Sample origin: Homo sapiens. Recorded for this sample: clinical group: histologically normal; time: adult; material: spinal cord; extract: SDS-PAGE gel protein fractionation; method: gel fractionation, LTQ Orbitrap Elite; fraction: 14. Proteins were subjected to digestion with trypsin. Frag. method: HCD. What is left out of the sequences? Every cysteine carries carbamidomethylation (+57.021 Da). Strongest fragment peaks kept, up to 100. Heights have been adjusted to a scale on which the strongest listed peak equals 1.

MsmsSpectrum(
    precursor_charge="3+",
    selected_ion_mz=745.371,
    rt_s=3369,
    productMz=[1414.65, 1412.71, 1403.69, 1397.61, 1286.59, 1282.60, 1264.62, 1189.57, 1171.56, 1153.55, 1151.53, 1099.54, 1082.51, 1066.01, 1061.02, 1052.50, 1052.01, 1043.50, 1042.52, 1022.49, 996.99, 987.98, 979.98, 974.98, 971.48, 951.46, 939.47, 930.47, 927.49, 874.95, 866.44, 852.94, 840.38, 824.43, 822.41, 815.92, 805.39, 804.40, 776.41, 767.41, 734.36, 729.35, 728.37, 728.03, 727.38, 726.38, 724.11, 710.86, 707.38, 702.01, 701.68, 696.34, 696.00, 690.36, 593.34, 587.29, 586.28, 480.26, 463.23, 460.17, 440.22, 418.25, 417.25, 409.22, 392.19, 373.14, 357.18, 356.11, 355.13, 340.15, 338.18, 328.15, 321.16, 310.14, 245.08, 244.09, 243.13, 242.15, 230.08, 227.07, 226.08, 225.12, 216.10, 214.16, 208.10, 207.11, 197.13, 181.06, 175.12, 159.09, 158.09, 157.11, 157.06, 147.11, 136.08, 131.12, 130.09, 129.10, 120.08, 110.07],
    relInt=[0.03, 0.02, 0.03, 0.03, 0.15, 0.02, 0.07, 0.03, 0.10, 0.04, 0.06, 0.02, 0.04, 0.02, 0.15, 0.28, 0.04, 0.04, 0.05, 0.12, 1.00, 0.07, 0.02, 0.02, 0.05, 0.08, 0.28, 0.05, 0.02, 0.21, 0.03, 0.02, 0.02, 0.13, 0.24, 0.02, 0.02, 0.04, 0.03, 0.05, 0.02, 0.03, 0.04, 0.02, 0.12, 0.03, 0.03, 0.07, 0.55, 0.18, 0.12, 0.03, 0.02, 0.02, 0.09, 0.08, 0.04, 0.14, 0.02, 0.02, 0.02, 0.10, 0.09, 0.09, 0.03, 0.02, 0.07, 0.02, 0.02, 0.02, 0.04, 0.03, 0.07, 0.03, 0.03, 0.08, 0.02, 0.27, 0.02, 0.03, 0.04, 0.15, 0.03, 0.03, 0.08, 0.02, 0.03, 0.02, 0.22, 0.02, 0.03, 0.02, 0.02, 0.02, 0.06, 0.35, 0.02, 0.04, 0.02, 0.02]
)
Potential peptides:
1. LQDETNLRLEAEN[Deamidated]NLAAYR | 98%
Modified residues: deamidation on N13 | Formula: C94H152N28O35 | Theoretical neutral mass: 2233.0975 Da | Explained intensity: 67% | Protein match: Glial fibrillary acidic protein (GFAP, P14136) | Residues: 155-173 | Precursor neutral mass: 2233.091 Da
Fragment assignments: 136.08 [Imm-Y], 157.11 [y1-H2O], 158.09 [y1-NH3], 175.12 [y1], 214.16 [a2], 216.10 [internal-TN], 225.12 [b2-NH3], 227.07 [internal-DE-H2O], 230.08 [internal-N[Deamidated]N], 242.15 [b2], 243.13 [internal-LE], 244.09 [internal-QD], 245.08 [internal-DE], 321.16 [y2-NH3], 338.18 [y2], 340.15 [b3-NH3], 355.13 [internal-QDE-H2O], 357.18 [b3], 373.14 [internal-QDE], 392.19 [y3-NH3], 409.22 [y3], 460.17 [internal-DETN], 463.23 [y4-NH3], 480.26 [y4], 593.34 [y5], 690.36 [y6-NH3], 707.38 [y6], 710.86 [y12^2+], 767.41 [y13^2+], 805.39 [y7-NH3], 815.92 [y14-NH3^2+], 822.41 [y7], 824.43 [y14^2+], 866.44 [y15-NH3^2+], 874.95 [y15^2+], 930.47 [y16-H2O^2+], 939.47 [y16^2+], 951.46 [y8], 987.98 [y17-H2O^2+], 996.99 [y17^2+], 1022.49 [y9], 1052.01 [y18-H2O^2+], 1052.50 [y18-NH3^2+], 1061.02 [y18^2+], 1151.53 [y10], 1264.62 [y11], 1403.69 [y12-NH3], 1412.71 [b12]